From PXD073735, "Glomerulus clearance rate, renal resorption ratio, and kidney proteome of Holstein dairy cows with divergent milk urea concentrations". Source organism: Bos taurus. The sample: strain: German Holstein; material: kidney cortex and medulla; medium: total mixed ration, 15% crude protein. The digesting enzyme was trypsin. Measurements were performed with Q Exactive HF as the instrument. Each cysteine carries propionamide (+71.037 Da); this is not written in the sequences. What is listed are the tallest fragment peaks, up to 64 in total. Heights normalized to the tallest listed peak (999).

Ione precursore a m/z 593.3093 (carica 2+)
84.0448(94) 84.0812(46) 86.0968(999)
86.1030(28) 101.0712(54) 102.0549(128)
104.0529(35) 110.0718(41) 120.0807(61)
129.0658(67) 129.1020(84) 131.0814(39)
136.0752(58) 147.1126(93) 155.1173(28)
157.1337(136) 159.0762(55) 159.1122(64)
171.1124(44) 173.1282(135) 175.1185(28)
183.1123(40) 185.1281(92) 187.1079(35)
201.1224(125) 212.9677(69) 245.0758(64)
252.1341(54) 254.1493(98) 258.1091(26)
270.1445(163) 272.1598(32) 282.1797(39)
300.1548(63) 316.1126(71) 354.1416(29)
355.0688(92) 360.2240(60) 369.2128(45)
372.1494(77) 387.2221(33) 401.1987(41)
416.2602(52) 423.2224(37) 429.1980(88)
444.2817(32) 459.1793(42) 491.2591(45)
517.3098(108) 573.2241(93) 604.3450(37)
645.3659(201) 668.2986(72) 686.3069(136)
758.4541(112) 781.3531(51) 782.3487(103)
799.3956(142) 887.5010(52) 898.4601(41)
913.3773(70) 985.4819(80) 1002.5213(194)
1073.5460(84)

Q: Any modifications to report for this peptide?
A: No modification to report.

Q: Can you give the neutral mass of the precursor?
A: 1184.604 Da = 2 × (m/z − 1.00728).

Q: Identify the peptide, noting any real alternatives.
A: LSSVLLNSHTD
Estimated probability: 99%
Alternative assignments: none close

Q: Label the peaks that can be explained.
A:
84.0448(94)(unassigned) 84.0812(46)(unassigned) 86.0968(999)(imm. L/I)
86.1030(28)(unassigned) 101.0712(54)(unassigned) 102.0549(128)(unassigned)
104.0529(35)(unassigned) 110.0718(41)(imm. H) 120.0807(61)(unassigned)
129.0658(67)(unassigned) 129.1020(84)(unassigned) 131.0814(39)(unassigned)
136.0752(58)(unassigned) 147.1126(93)(unassigned) 155.1173(28)(unassigned)
157.1337(136)(unassigned) 159.0762(55)(unassigned) 159.1122(64)(int. SV-CO)
171.1124(44)(unassigned) 173.1282(135)(a2) 175.1185(28)(unassigned)
183.1123(40)(b2-H2O) 185.1281(92)(unassigned) 187.1079(35)(int. SV)
201.1224(125)(b2) 212.9677(69)(unassigned) 245.0758(64)(unassigned)
252.1341(54)(unassigned) 254.1493(98)(unassigned) 258.1091(26)(unassigned)
270.1445(163)(b3-H2O) 272.1598(32)(unassigned) 282.1797(39)(unassigned)
300.1548(63)(unassigned) 316.1126(71)(unassigned) 354.1416(29)(y3-H2O)
355.0688(92)(unassigned) 360.2240(60)(unassigned) 369.2128(45)(b4-H2O)
372.1494(77)(y3) 387.2221(33)(b4) 401.1987(41)(unassigned)
416.2602(52)(unassigned) 423.2224(37)(unassigned) 429.1980(88)(unassigned)
444.2817(32)(unassigned) 459.1793(42)(y4) 491.2591(45)(unassigned)
517.3098(108)(unassigned) 573.2241(93)(y5) 604.3450(37)(unassigned)
645.3659(201)(unassigned) 668.2986(72)(y6-H2O) 686.3069(136)(y6)
758.4541(112)(unassigned) 781.3531(51)(unassigned) 782.3487(103)(unassigned)
799.3956(142)(y7) 887.5010(52)(unassigned) 898.4601(41)(y8)
913.3773(70)(unassigned) 985.4819(80)(y9) 1002.5213(194)(unassigned)
1073.5460(84)(unassigned)

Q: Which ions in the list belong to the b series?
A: b2 and b4.

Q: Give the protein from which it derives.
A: N-acyl-aliphatic-L-amino acid amidohydrolase (ACY1, F6REA4), residues 72 to 82.

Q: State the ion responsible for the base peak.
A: The annotation at m/z 86.0968 is imm. L/I, which stands for the immonium ion of leucine or isoleucine.

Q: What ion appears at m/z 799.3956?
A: You are looking at y7 at m/z 799.3956, which corresponds to the last 7 residues (LLNSHTD), charge 1+.